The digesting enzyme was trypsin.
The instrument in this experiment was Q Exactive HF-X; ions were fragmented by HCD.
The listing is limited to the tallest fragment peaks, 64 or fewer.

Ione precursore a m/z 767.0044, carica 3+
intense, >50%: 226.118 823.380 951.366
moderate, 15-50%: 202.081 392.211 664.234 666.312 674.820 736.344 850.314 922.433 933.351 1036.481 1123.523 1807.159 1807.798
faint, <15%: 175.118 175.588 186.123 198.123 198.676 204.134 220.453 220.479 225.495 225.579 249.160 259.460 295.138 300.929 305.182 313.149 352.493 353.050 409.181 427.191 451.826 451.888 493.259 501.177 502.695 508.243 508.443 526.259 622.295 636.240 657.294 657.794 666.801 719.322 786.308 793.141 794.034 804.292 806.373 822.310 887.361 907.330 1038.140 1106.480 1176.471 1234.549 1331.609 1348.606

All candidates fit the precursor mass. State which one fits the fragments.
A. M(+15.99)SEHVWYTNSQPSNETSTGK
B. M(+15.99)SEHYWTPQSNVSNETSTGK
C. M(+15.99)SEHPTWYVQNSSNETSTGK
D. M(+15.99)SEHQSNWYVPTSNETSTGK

B, M(+15.99)SEHYWTPQSNVSNETSTGK. Matching the b and y ions to the spectrum gives 8 for A, 16 for B, 8 for C and 8 for D.

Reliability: 0.99
Fragment ions: 823.380 y8; 951.366 b7; 226.118 internal PQ; 1123.523 y11; 933.351 b7-H2O; 674.820 y13++; 922.433 y9; 850.314 b6; 666.312 y13-NH3++; 664.234 b5; 392.211 y4; 202.081 internal SN; 1036.481 y10; 736.344 y7; 305.182 y3; 427.191 internal PQSN; 204.134 y2; 313.149 internal PQS; 295.138 internal PQS-H2O; 493.259 y5; 198.123 internal PQ-CO; 501.177 b4; 887.361 b7-CH4SO; 636.240 a5; 622.295 y6; 1106.480 y11-NH3; 186.123 y2-H2O; 526.259 internal PQSNV; 1234.549 y12-NH3; 1176.471 b9; 1348.606 y13; 1331.609 y13-NH3; 719.322 y7-NH3